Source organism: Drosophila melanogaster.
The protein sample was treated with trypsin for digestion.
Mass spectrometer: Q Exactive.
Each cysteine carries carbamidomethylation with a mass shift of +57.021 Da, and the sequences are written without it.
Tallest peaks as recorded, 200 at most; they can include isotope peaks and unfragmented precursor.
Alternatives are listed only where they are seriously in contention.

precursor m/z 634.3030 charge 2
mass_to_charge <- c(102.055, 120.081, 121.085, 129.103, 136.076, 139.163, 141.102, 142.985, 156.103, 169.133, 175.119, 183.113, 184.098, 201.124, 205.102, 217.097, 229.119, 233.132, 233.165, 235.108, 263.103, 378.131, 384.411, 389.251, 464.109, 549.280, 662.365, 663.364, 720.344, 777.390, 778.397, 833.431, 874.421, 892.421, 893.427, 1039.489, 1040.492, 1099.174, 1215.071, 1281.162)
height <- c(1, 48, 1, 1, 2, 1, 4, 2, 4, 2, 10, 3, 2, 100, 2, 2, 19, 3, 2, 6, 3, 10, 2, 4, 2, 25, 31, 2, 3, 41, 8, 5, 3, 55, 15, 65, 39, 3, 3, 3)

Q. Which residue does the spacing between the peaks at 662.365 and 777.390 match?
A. Subtraction gives 115.025, which matches the residue mass of aspartate (D) (115.027).

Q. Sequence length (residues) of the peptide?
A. Its length is 10 residues.

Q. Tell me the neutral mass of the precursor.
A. From (m/z − 1.00728) × 2 we get 1266.591 Da.

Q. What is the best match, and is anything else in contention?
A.
#1 DIFDDLCTLR	high, 99%

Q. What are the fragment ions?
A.
- immonium F, 120.081
- immonium F isotope, 121.085
- y1, 175.119
- a2, 201.124
- b2, 229.119
- int. FD-CO, 235.108
- int. FD, 263.103
- int. FDD, 378.131
- y3, 389.251
- y4, 549.280
- y5, 662.365
- y5 isotope, 663.364
- y6, 777.390
- y6 isotope, 778.397
- y7, 892.421
- y7 isotope, 893.427
- y8, 1039.489
- y8 isotope, 1040.492

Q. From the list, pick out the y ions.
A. y1, y3, y4, y5, y6, y7 and y8.

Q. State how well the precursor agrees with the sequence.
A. Error 0.0 ppm vs. calculated m/z 634.3030.

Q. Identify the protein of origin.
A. Male fertility factor kl3 (kl-3, A8Y5B7), residues 1870 to 1879.